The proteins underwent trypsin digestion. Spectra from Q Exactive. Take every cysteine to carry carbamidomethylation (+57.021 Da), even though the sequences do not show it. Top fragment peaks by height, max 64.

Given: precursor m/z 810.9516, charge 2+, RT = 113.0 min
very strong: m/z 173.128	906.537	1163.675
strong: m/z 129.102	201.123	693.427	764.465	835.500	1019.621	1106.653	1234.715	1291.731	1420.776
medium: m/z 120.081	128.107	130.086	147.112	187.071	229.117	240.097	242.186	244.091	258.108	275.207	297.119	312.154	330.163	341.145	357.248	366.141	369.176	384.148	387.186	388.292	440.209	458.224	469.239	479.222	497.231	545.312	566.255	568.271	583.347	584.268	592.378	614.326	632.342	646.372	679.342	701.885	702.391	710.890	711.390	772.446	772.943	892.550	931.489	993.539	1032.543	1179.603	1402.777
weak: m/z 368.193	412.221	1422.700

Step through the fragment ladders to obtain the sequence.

The precursor, m/z 810.9516 with charge state 2+, has neutral mass 1619.889 Da.

y series (read from the C-terminus; start 19.018, water plus a proton):
y1 147.112: +128.094 = K
y2 275.207: +128.095 = K
y3 388.292: +113.085 = L/I
y5 592.378: +204.086 = a gap that could be F + G
y6 693.427: +101.049 = T
y7 764.465: +71.038 = A
y8 835.500: +71.035 = A
y9 906.537: +71.037 = A
y10 1019.621: +113.084 = L/I
y11 1106.653: +87.032 = S
y12 1163.675: +57.022 = G
y13 1234.715: +71.040 = A
y14 1291.731: +57.016 = G
y15 1420.776: +129.045 = E
End of the y ladder to MH+: 200.12 = a gap that could be L/I + S, or T + V

b ladder from the N-terminus, baseline proton = 1.007:
b2 201.123: +200.116 = a gap that could be L/I + S, or T + V
b3 330.163: +129.040 = E
b4 387.186: +57.023 = G
b5 458.224: +71.038 = A

That gives [200.116 Da]EGAGSLAAAT[204.086 Da]LKK; these steps do not settle the rest. L stands for leucine or isoleucine, which have the same mass.

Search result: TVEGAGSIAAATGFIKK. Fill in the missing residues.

Gap 200.116 -> TV (200.116)
Gap 204.086 -> GF (204.090)
The peptide's calculated mass is 1619.888 Da.

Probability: 99%
What each peak is: F immonium = 120.08, y1-H2O = 129.10, y1-NH3 = 130.09, y1 = 147.11, a2 = 173.13, int EG = 187.07, b2 = 201.12, int VE = 229.12, int EGA-H2O = 240.10, int IK = 242.19, int EGA = 258.11, y2 = 275.21, b3-H2O = 312.15, b3 = 330.16, b4-H2O = 369.18, b4 = 387.19, y3 = 388.29, b5-H2O = 440.21, b5 = 458.22, b6-H2O = 497.23, y11-NH3 2+ = 545.31, b7-H2O = 584.27, y5 = 592.38, y14 2+ = 646.37, y6 = 693.43, y15-H2O 2+ = 701.89, y15-H2O 2+ M+1 = 702.39, y15 2+ = 710.89, y15 2+ M+1 = 711.39, y7 = 764.47, y8 = 835.50, y9 = 906.54, y10 = 1019.62, y11 = 1106.65, y12 = 1163.68, y13 = 1234.72, y14 = 1291.73, y15 = 1420.78